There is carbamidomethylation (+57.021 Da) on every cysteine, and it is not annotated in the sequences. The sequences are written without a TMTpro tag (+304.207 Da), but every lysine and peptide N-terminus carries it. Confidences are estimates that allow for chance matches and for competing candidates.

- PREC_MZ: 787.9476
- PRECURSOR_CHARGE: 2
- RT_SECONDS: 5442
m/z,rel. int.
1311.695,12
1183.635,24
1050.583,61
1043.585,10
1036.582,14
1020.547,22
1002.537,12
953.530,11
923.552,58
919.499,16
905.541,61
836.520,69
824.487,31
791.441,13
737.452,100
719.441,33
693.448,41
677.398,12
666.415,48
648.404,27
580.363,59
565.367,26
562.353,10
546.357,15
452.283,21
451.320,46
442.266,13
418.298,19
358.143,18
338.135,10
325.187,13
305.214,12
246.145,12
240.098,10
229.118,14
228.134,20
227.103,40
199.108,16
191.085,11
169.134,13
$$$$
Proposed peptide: LQMNQTLPVQV
Estimated confidence: 0.90
Precursor error: -1.0 ppm
Explained intensity: 17%
Bond coverage: 8 of 10
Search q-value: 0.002
Protein: Ephrin type-B receptor 3 (Ephb3, D3ZH39)
Protein's organism: Rattus norvegicus
Residues whose order the peaks leave open: P8-V9, Q10-V11
Annotated peaks: 228.13 is y2-H2O; 229.12 is y2-NH3; 246.15 is y2; 305.21 is whole tag; 418.30 is b1; 442.27 is y4; 546.36 is b2; 677.40 is b3; 791.44 is b4; 919.50 is b5; 1002.54 is b6-H2O; 1020.55 is b6
Apparently also in the isolation window: FLTAVSMEQPEMLEK/3 at m/z 787.76, with 451.32 is y1; 565.37 is b2; 580.36 is y2; 666.42 is b3; 693.45 is y3; 737.45 is b4; 824.49 is y4; 836.52 is b5; 923.55 is b6; 953.53 is y5; 1050.58 is y6; 1183.64 is b8; 1311.70 is b9

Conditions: The analysed material came from Rattus norvegicus. The sample: material: hippocampus; time: aged (70 weeks old at start); tmt mix: ethanol gavage and water gavage rats; fraction: 8. Protein digestion was performed with trypsin. These spectra were measured on Q Exactive HF.